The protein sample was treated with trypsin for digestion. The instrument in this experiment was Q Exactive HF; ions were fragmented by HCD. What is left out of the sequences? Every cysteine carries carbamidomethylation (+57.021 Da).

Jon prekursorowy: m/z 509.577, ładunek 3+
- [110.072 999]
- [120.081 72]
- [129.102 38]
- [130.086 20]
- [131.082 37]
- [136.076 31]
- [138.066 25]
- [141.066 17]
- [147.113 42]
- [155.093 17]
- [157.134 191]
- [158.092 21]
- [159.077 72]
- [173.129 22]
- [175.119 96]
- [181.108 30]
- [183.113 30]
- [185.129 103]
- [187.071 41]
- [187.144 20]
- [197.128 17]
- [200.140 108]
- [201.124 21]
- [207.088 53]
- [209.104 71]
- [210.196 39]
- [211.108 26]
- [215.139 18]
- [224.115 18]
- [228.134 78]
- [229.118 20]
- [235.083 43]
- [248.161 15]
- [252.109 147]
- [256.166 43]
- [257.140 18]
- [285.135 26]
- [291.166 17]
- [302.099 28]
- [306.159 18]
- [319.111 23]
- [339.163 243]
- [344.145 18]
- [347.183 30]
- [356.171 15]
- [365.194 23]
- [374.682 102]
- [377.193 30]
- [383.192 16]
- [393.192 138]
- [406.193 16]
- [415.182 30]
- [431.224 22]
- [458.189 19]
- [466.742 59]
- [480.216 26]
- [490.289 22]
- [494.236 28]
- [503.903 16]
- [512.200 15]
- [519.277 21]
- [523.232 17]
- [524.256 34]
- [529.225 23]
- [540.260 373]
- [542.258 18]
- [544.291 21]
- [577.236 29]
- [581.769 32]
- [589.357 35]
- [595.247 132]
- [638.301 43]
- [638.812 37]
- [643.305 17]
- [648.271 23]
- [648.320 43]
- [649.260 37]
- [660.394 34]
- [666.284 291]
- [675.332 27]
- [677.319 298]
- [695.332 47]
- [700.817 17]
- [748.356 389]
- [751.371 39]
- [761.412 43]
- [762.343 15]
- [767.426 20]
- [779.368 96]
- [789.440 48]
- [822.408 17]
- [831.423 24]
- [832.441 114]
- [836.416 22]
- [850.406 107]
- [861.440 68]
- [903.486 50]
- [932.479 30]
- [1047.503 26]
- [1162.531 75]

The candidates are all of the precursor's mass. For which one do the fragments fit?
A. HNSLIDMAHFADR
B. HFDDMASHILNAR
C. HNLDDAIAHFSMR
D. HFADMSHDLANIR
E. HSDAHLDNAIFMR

Select C (HNLDDAIAHFSMR). b and y ions matched to peaks: 5 for A, 3 for B, 25 for C, 4 for D and 3 for E.

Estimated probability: 0.99
Peak assignments: y1 = 175.119, y2 = 306.159, y3 = 393.192, y4 = 540.260, y5 = 677.319, y5++ = 339.163, y6 = 748.356, y6++ = 374.682, y7 = 861.440, y7++ = 431.224, y8 = 932.479, y8++ = 466.742, y9 = 1047.503, y9++ = 524.256, y10 = 1162.531, y10++ = 581.769, y12++ = 695.332, b2 = 252.109, b3 = 365.194, b4 = 480.216, b5 = 595.247, b6 = 666.284, b7 = 779.368, b8 = 850.406, b9++ = 494.236, y1-NH3 = 158.092, y4-NH3 = 523.232, b2-NH3 = 235.083, b3-H2O = 347.183, b5-H2O = 577.236, b6-H2O = 648.271, b6-NH3 = 649.260, b7-NH3 = 762.343, a2 = 224.115, a7 = 751.371, a8 = 822.408, prec-NH3+++ = 503.903, int DA-CO = 159.077, int AH-CO = 181.108, int DA = 187.071, int NL-CO = 200.140, int LD-CO = 201.124, int AH = 209.104, int NL = 228.134, int LD = 229.118, int HF-CO = 257.140, int HF = 285.135, int DDA = 302.099, int LDD = 344.145, int AHF = 356.171, int LDDA = 415.182, int NLDD = 458.189, imm H = 110.072, imm F = 120.081
Probable co-eluting peptide: ALALELDSGK (2+), giving y1 = 147.113, b2 = 185.129, b3 = 256.166, y3 = 291.166, y4 = 406.193, y5 = 519.277, y6 = 648.320, y8 = 832.441